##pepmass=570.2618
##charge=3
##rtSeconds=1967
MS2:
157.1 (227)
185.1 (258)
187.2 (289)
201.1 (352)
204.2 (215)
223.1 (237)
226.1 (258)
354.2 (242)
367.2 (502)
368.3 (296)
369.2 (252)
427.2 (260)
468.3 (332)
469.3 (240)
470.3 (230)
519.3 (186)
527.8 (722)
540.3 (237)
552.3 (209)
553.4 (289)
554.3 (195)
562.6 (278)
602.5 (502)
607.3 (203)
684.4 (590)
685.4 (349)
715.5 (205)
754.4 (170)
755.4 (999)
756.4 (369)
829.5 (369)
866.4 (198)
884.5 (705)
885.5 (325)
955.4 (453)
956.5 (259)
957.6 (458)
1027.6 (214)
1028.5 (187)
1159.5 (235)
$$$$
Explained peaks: 187.2 -> b2, 204.2 -> y2, 367.2 -> y3, 468.3 -> y4, 607.3 -> b6, 684.4 -> y6, 754.4 -> b7, 755.4 -> y7, 756.4 -> y7 13C, 866.4 -> y8-H2O, 884.5 -> y8, 885.5 -> y8 13C, 955.4 -> y9, 956.5 -> y9 13C, 1159.5 -> y11
Candidates, best first:
1. ADISYGFAEADTTYGK, firm, 99%
Mods: none; Formula: C76H109N17O28; Precursor mass error: +0.5 ppm; Cleavages seen: 10 of 15; Observed mass: 1707.764 Da

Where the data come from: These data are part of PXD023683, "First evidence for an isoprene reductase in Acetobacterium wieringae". Sample conditions: organism: enrichment culture (Acetobacterium wieringae and Comamonas sp.); material: cells; medium: H2/bicarbonate minimal medium; treatment: no isoprene; time: 10 days. The protein sample was treated with trypsin for digestion. The peptide ions were fragmented by HCD; the mass spectrometer was Orbitrap Fusion Lumos. Low-resolution MS/MS; allow 0.5 m/z on fragment masses.